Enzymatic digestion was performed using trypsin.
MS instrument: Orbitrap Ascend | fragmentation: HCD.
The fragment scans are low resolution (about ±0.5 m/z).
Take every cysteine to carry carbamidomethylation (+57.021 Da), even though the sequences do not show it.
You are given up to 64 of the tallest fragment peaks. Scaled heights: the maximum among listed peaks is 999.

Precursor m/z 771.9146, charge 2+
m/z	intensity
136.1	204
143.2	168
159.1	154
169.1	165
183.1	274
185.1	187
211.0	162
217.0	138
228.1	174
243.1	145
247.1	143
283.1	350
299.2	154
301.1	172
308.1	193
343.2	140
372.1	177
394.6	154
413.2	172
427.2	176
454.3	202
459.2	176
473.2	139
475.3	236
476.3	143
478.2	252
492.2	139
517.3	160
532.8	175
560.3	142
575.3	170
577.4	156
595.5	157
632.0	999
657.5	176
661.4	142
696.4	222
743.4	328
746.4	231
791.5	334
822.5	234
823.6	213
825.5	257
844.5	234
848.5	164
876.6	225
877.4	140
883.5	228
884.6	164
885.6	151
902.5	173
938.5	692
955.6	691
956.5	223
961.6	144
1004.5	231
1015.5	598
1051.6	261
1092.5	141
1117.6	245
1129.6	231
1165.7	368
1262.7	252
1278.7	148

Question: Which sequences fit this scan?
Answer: YTLNILEEIGGGQK[Label:13C(6)15N(2)] (99%)

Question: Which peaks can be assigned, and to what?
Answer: 247.1 = b2-H2O, 283.1 = y2, 413.2 = y8 2+, 454.3 = y5, 475.3 = b4-NH3, 492.2 = b4, 577.4 = a5, 696.4 = y7, 825.5 = y8, 938.5 = y9, 1051.6 = y10, 1129.6 = b10-NH3, 1165.7 = y11, 1278.7 = y12

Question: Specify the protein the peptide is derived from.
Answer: Plastin-2 (LCP1, P13796), residues 502 to 515.

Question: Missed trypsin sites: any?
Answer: The peptide contains none.